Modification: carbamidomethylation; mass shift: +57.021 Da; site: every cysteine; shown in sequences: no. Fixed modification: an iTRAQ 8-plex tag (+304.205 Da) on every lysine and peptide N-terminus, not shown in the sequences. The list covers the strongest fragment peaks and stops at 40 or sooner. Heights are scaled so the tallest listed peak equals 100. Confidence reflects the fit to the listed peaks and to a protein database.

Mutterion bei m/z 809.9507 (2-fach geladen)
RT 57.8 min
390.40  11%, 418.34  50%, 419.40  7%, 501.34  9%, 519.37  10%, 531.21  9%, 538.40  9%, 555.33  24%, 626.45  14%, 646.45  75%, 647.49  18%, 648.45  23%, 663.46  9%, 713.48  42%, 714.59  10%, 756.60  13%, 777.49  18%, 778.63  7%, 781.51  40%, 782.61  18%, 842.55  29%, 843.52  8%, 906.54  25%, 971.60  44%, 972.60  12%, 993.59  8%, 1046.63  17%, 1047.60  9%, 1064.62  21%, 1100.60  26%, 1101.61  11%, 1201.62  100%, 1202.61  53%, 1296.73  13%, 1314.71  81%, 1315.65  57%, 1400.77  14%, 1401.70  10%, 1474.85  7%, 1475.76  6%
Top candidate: LTEEESAPIGIR
Reliability: very strong, 99%
Competing matches: nothing close
Modifications: only the fixed ones; Formula: C63[13C]7H119N18[15N]O24; Precursor mass error: -0.7 ppm; Bonds covered: 7 of 11; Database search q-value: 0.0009; Source protein: Immunoglobulin superfamily member 3 (Igsf3, A0A8I6AJX2); Measured neutral mass: 1617.887 Da
Fragment ions:
y5	555.33
y6	626.45
y7	713.48
y8	842.55
y9	971.60
y10	1100.60
y11	1201.62
b1	418.34
b2	519.37
b3	648.45
b4	777.49
b5	906.54
b6	993.59
b7	1064.62
y5-NH3	538.40
b2-H2O	501.34
b7-H2O	1046.63
a1	390.40
b1 isotope	419.40
y7 isotope	714.59
b4 isotope	778.63
y8 isotope	843.52
y9 isotope	972.60
b7-H2O isotope	1047.60
y10 isotope	1101.61
y11 isotope	1202.61

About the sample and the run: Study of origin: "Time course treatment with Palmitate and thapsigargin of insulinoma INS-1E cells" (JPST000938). The specimen is from Rattus rattus. The sample: material: INS-1E insulinoma cells; strain: INS-1E. The proteins underwent trypsin digestion. Tandem mass spectra were obtained on LTQ Orbitrap Velos by means of CID fragmentation. Fragment tolerance: 0.5 m/z.